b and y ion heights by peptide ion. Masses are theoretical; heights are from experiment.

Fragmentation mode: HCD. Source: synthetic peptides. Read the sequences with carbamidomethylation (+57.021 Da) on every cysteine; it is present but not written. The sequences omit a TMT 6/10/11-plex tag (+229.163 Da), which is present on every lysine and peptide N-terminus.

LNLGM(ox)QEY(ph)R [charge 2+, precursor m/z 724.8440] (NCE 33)
175.119 46 y1
343.254 72 b1
418.149 100 y2
457.297 57 b2
547.191 10 y3
570.381 39 b3
627.403 38 b4
675.250 6 y4
774.438 18 b5
879.307 16 y6
902.497 11 b6
992.391 8 y7
1031.539 29 b7
1106.434 20 y8
1274.569 10 b8

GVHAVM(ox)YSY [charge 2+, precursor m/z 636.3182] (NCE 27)
182.081 3 y1
269.113 8 y2
297.682 20 b4^2
347.216 24 b5^2
386.260 6 b2
420.734 100 b6^2
432.177 5 y3
502.265 26 b7^2
523.319 17 b3
545.781 21 b8^2
579.212 6 y4
594.356 28 b4
693.424 39 b5
840.460 14 b6
1003.523 2 b7

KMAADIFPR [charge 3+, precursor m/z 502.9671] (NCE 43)
175.119 14 y1
272.172 14 y2
294.218 7 b1^2
359.738 5 b2^2
395.257 7 b3^2
419.240 5 y3
430.775 6 b4^2
488.289 100 b5^2
532.324 34 y4
544.831 7 b6^2
587.428 1 b1
618.365 1 b7^2
647.351 2 y5
718.388 2 y6
789.425 3 y7
920.466 4 y8
975.570 4 b5

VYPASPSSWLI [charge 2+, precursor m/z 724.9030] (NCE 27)
245.186 31 y2
329.239 7 b1
492.302 16 b2
660.392 22 b4
702.382 17 y6
747.424 100 b5
931.509 29 b7
1018.541 88 b8
1204.620 59 b9